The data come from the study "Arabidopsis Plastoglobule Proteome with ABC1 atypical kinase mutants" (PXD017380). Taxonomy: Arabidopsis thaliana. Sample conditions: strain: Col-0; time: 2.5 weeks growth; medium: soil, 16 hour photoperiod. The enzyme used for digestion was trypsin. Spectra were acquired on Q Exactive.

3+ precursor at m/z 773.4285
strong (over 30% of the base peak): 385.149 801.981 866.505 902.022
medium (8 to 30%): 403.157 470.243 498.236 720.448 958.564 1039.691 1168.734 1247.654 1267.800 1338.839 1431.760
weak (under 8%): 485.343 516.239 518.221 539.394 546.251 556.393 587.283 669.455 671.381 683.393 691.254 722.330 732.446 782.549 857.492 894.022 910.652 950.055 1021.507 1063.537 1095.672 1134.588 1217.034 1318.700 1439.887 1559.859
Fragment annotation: {"902.022": "y(16)^2", "866.505": "y(15)^2", "801.981": "y(14)^2", "385.149": "b(4)-H2O", "1168.734": "y(10)", "403.157": "b(4)", "720.448": "y(13)^2", "498.236": "b(5)-H2O", "958.564": "y(17)^2", "1267.800": "y(11)", "1338.839": "y(12)", "1039.691": "y(9)", "857.492": "y(15)-H2O^2", "516.239": "b(5)", "556.393": "y(5)", "669.455": "y(6)", "1439.887": "y(13)", "587.283": "b(6)", "782.549": "y(7)", "910.652": "y(8)", "485.343": "y(4)", "950.055": "y(17)-NH3^2"}
Proposed peptide: (-17.03)-QFGSLAEYTAVEEKLLALKPK
Assignment confidence: 99%
Error: +2.9 ppm
Explained intensity: 82%
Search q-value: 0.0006
Observed mass: 2317.264 Da
Order taken from the database: Q1-S4, L18-K21